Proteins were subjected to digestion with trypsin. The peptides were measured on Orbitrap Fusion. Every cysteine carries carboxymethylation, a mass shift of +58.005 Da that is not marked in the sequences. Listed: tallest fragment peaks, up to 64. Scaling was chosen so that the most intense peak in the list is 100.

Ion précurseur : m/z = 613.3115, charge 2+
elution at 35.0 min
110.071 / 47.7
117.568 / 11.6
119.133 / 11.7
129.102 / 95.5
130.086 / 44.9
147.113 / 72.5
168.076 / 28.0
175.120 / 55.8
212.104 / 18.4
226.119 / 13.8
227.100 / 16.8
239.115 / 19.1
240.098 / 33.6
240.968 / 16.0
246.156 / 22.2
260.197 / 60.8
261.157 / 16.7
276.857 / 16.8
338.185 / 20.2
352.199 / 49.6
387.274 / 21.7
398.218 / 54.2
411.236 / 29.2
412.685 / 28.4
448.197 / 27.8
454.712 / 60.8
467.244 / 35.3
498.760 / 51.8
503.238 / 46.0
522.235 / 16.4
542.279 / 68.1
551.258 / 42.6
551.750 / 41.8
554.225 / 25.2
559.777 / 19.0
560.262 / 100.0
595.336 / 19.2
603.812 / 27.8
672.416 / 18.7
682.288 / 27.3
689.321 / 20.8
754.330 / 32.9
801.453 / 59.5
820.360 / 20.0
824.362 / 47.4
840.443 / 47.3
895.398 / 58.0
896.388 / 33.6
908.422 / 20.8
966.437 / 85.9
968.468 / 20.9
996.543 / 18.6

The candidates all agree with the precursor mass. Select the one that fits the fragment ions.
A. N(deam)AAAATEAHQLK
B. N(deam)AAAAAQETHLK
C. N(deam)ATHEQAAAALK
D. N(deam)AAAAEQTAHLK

C fits best. The counts of b and y ions that match are 3 for A, 3 for B, 11 for C and 3 for D.

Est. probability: 0.95
Matched peaks: 110.07 -> H immonium, 129.10 -> y1-H2O, 130.09 -> y1-NH3, 147.11 -> y1, 260.20 -> y2, 412.69 -> b8²⁺, 448.20 -> b9²⁺, 554.23 -> b5, 672.42 -> y7, 682.29 -> b6, 801.45 -> y8, 824.36 -> b8, 895.40 -> b9, 966.44 -> b10